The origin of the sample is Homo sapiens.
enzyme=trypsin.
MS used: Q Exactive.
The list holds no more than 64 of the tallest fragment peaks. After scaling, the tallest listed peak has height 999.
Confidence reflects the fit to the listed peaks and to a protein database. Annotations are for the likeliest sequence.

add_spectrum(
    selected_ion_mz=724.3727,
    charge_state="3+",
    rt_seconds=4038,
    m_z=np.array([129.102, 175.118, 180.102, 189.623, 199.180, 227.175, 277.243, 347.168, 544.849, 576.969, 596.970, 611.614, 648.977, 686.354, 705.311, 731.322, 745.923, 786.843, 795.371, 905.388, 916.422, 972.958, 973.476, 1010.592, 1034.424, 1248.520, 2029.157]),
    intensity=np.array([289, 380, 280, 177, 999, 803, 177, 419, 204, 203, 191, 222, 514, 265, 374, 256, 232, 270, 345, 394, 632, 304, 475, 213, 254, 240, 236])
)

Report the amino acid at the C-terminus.
The residue is arginine (R).

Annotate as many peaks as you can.
| m/z | ion |
|---|---|
| 199.180 | a2 |
| 227.175 | b2 |
| 916.422 | y15^2 |
| 648.977 | y16^3 |
| 347.168 | y3 |
| 905.388 | y8 |
| 175.118 | y1 |
| 705.311 | y6 |
| 972.958 | y16^2 |
| 786.843 | y14-17^2 |
| 731.322 | y13^2 |
| 1034.424 | y9 |
| 1248.520 | y11 |

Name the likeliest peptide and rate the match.
LLLK[GG]QNVDVEAEDKDGDR (0.99)